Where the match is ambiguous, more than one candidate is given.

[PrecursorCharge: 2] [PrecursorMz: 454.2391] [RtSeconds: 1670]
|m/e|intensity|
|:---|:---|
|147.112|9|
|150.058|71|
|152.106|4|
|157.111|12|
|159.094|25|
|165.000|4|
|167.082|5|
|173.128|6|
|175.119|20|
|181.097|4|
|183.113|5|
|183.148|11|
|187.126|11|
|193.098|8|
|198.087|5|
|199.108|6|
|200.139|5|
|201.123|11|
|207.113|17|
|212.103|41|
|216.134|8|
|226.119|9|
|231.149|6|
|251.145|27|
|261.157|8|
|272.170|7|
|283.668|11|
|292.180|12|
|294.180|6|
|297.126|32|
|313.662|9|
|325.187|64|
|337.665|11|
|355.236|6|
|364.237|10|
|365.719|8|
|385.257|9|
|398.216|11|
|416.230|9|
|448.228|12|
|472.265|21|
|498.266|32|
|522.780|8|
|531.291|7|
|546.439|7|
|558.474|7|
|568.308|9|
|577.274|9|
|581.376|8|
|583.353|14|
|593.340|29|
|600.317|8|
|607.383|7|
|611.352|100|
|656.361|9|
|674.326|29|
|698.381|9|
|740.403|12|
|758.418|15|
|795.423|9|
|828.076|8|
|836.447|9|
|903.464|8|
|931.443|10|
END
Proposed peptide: ASKPNLFM - 0.95
Modified residues: none; Molecular formula: C41H66N10O11S; Monoisotopic mass: 906.4633 Da; Error: +0.4 ppm; Share of listed intensity explained: 39%; Stretches of unproven order: A1-N5
Assignments: 611.352 is b6, 150.058 is y1, 325.187 is internal PNL, 498.266 is b5, 297.126 is y2, 593.340 is b6-H2O, 758.418 is b7, 583.353 is a6, 740.403 is b7-H2O

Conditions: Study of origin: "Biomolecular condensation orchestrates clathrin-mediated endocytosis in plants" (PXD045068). Sample: Arabidopsis thaliana. The protease used was trypsin. Mass spectrometer: Q Exactive.